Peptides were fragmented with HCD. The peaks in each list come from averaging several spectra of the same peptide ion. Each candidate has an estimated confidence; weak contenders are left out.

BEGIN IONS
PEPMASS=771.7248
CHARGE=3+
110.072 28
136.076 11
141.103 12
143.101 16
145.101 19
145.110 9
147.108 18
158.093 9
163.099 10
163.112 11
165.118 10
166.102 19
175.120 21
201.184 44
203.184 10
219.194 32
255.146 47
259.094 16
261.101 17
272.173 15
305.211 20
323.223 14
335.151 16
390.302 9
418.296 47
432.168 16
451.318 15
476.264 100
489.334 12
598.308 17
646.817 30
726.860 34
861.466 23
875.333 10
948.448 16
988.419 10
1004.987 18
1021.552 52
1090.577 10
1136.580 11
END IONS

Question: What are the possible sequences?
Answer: [iTRAQ8plex]-IAQEDC[Carbamidomethyl]RN[Deamidated]GFLLDGFPR
Est. probability: 0.99

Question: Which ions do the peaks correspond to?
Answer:
- y4, 476.264
- y9, 1021.552
- b1, 418.296
- y2-NH3, 255.146
- y12^2, 726.860
- b8^2, 646.817
- b5, 861.466
- y1, 175.120
- intact tag, 305.211
- y16^2, 948.448
- int DC[Carbamidomethyl]R, 432.168
- y2, 272.173
- b2, 489.334
- y10, 1136.580
- a1, 390.302
- y1-NH3, 158.093